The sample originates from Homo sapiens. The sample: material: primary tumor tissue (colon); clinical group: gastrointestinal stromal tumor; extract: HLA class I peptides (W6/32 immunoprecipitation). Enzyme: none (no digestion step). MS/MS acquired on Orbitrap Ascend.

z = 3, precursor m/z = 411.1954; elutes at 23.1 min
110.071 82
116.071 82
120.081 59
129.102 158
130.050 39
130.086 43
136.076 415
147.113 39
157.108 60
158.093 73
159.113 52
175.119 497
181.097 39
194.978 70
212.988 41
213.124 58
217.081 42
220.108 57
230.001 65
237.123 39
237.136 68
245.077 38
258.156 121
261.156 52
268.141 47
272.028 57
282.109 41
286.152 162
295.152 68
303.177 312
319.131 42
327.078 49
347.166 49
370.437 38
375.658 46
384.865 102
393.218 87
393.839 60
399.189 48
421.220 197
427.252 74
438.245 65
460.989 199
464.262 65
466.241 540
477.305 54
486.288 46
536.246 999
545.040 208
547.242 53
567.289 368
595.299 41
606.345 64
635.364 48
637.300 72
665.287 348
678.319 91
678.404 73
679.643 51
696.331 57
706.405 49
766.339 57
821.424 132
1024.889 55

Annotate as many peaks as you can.
175.119 (y1 +R), 303.177 (y2 +Q), 466.241 (y3 +Y), 567.289 (y4 +T), 696.331 (y5 +E), 258.156 (b2 +RT), 421.220 (b3 +Y), 536.246 (b4 +D), 665.287 (b5 +E), 766.339 (b6 +T), 157.108 (y1-H2O), 158.093 (y1-NH3), 286.152 (y2-NH3), 678.319 (y5-H2O), 217.081 (int DE-CO), 245.077 (int DE), 136.076 (imm Y)

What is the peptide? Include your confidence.
RTYDETYQR - near certain, 99%

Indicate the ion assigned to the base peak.
Ion b4 is the peak at m/z 536.246: the first 4 residues (RTYD), charge 1+.

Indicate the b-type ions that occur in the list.
b2, b3, b4, b5 and b6.